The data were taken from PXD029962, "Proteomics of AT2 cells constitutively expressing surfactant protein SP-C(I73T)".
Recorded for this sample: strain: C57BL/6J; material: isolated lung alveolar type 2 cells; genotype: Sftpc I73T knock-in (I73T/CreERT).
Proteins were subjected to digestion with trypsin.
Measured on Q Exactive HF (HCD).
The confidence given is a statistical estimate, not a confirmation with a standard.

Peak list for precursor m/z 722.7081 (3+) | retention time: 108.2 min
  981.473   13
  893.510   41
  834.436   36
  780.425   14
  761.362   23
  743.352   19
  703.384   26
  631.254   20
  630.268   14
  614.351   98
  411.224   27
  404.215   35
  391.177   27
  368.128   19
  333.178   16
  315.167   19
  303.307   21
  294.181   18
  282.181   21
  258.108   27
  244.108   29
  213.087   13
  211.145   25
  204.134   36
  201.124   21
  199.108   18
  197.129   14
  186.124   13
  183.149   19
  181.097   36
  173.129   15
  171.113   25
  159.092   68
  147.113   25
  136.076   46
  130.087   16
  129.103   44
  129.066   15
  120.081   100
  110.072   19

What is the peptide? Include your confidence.
QEFGWIIPTLM[+15.9949]GYPLAEGK
Estimated confidence: 99%

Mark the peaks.
immonium F at 120.081, y6 at 614.351, immonium W at 159.092, immonium Y at 136.076, y1-H2O at 129.103, y2 at 204.134, y8 at 834.436, internal PT-H2O at 181.097, y4 at 404.215, internal GW at 244.108, b2 at 258.108, internal PLAE at 411.224, internal FGW at 391.177, internal PT-CO at 171.113, internal IP at 211.145, y1 at 147.113, b6 at 761.362, internal PLA at 282.181, b5-NH3 at 631.254, internal IP-CO at 183.149, internal M[+15.9949]GY at 368.128, b6-H2O at 743.352, y3-H2O at 315.167, internal PT at 199.108, y3 at 333.178, y1-NH3 at 130.087, b5-H2O at 630.268, y2-H2O at 186.124, y9 at 981.473

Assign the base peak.
What appears at m/z 120.081 is immonium F, namely the immonium ion of phenylalanine.